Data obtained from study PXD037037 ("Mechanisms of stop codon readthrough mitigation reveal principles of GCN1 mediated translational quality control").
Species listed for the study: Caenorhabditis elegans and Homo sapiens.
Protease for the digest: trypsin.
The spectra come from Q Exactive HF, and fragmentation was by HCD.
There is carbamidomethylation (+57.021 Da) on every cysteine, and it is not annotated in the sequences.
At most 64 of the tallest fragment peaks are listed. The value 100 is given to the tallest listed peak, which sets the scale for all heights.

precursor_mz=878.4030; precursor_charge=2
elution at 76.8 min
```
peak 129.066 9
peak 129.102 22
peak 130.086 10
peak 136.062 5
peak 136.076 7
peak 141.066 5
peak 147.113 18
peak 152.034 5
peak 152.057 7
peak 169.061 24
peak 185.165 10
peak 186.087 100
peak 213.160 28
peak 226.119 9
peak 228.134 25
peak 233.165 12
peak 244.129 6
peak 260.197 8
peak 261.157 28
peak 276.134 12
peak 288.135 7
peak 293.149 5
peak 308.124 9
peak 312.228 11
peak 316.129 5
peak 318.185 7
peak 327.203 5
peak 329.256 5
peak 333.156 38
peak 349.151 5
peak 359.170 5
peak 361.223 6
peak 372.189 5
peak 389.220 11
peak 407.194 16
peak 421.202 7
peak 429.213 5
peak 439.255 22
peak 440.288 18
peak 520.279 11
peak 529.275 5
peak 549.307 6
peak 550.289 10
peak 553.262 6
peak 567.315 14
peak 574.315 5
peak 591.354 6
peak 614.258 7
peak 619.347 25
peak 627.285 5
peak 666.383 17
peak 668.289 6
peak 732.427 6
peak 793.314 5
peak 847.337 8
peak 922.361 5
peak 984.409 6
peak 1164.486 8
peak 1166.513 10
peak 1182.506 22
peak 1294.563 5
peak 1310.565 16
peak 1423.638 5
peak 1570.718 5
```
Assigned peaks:
- int GA, 129.066
- y1-H2O, 129.102
- y1-NH3, 130.086
- Imm-Y, 136.076
- y1, 147.113
- b2-NH3, 169.061
- b2, 186.087
- int GAP, 226.119
- y2-NH3, 244.129
- y2, 261.157
- int QF, 276.134
- b3-NH3, 316.129
- b3, 333.156
- y3-H2O, 372.189
- int QFL, 389.220
- b4-NH3, 429.213
- y4, 553.262
- y5, 668.289
- int PTH[Oxidation]YDY, 793.314
- y7, 984.409
- y9-H2O, 1164.486
- y9, 1182.506
- y11, 1310.565
- y12, 1423.638
- y13, 1570.718
Best candidate: GQFLGAPTH[Oxidation]YDYENK (confidence 0.60)